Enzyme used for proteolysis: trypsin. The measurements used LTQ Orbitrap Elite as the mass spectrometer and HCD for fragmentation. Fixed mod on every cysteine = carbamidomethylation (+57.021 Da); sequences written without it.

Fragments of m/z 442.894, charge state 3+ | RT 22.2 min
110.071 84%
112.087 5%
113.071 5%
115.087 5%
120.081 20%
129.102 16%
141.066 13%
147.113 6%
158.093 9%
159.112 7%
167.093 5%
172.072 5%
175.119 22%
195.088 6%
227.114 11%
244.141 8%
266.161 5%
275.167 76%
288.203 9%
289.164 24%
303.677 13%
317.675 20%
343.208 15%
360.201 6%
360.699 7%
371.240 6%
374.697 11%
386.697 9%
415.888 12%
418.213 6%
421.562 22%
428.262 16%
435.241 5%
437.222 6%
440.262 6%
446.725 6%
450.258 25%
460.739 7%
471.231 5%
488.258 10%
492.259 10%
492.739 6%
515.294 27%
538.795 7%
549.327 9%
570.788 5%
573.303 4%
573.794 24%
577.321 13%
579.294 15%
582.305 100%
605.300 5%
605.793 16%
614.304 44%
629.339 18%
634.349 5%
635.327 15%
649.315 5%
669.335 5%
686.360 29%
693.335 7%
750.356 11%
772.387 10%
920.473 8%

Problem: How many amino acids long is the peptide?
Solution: Number of residues: 12.

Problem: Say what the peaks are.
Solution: 175.119 -> y1 +R; 288.203 -> y2 +L; 435.241 -> y3 +M(ox); 492.259 -> y4 +G; 579.294 -> y5 +S; 693.335 -> y6 +N; 750.356 -> y7 +G; 492.739 -> y9²⁺ +PH; 570.788 -> y10²⁺ +R; 614.304 -> y11²⁺ +S; 343.208 -> b3 +VSR; 440.262 -> b4 +P; 577.321 -> b5 +H; 289.164 -> b5²⁺; 317.675 -> b6²⁺ +G; 374.697 -> b7²⁺ +N; 418.213 -> b8²⁺ +S; 446.725 -> b9²⁺ +G; 158.093 -> y1-NH3; 371.240 -> y3-CH4SO; 428.262 -> y4-CH4SO; 515.294 -> y5-CH4SO; 629.339 -> y6-CH4SO; 686.360 -> y7-CH4SO; 920.473 -> y9-CH4SO; 460.739 -> y9-CH4SO²⁺; 582.305 -> y11-CH4SO²⁺; 605.300 -> y11-H2O²⁺; 605.793 -> y11-NH3²⁺; 159.112 -> a2; 549.327 -> a5; 421.562 -> parent-CH4SO³⁺; 437.222 -> parent-NH3³⁺; 110.071 -> imm H; 112.087 -> imm R-NH3

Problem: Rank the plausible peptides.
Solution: VSRPHGNSGM(ox)LR
P(correct): 99%
Alternatives: nothing close

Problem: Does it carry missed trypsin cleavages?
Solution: No missed cleavages.